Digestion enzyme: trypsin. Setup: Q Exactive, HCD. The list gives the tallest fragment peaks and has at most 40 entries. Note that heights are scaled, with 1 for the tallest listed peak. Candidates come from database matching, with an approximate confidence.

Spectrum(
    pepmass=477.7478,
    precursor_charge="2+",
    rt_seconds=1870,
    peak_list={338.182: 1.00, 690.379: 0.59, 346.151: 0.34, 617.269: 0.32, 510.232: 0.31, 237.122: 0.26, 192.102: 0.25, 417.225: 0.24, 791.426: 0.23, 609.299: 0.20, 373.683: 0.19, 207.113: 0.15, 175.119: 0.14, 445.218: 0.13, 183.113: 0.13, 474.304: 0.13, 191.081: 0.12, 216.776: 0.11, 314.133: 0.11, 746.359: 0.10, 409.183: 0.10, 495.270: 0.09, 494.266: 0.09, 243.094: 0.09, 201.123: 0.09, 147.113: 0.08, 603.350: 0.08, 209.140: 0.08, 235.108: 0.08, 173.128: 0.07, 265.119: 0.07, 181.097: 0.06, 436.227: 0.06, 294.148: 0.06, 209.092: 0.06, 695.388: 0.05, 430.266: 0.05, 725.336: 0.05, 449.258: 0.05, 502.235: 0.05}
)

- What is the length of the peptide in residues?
  Residues: 8.

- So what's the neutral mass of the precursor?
  That works out to 953.481 Da: (m/z − 1.00728) × 2.

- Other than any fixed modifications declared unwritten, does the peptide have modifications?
  No, there is none to report.

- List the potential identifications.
  YTSESVLR
How sure: very high
Close rivals: none

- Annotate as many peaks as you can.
  175.119 → y_1
237.122 → a_2
265.119 → b_2
474.304 → y_4
603.350 → y_5
690.379 → y_6
791.426 → y_7

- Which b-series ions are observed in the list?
  b2.

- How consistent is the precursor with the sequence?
  Theory gives m/z 477.7482; the error is then -0.8 ppm.

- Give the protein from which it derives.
  RNA-binding protein 45 (RBM45, A0AAF6DMI1), residues 134 to 141.